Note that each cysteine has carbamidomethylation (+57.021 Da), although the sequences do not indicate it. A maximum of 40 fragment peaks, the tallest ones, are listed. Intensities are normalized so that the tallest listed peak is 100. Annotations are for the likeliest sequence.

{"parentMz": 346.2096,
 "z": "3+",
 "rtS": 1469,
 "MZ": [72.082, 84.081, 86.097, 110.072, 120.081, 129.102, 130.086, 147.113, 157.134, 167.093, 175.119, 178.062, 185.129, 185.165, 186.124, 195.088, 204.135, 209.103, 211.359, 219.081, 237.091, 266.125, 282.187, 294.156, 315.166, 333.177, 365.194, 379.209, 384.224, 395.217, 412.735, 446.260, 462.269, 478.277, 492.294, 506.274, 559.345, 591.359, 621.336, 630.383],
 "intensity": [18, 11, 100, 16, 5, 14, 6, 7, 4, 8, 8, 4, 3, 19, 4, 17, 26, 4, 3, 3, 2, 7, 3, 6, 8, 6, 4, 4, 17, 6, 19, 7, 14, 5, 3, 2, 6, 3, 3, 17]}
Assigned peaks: {"147.113": "y1", "204.135": "y2", "333.177": "y3", "167.093": "y3++", "446.260": "y4", "559.345": "y5", "630.383": "y6", "384.224": "y7++", "412.735": "y8++", "462.269": "y9++", "478.277": "b5", "591.359": "b6", "129.102": "y1-H2O", "130.086": "y1-NH3", "186.124": "y2-H2O", "315.166": "y3-H2O", "185.165": "a2", "157.134": "int AL-CO", "185.129": "int AL", "195.088": "int GH", "209.103": "int HA", "266.125": "int GHA", "294.156": "int VGH", "365.194": "int VGHA", "379.209": "int GHAL", "72.082": "imm(V)", "84.081": "imm(K-NH3)", "86.097": "imm(L/I)", "110.072": "imm(H)"}
Suggested sequence: LVGHALIEGK, probability 0.99
PTMs: none
Formula: C47H81N13O13
Calculated mass: 1035.6077 Da
Explained intensity: 90%
Bonds covered: 9 of 9
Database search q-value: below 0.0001
Species: Cupriavidus necator
Measured neutral mass: 1035.607 Da

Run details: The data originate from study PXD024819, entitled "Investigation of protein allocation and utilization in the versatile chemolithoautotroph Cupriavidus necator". Species: Cupriavidus necator H16. Protein cleavage by trypsin. Acquired on Q Exactive HF with HCD.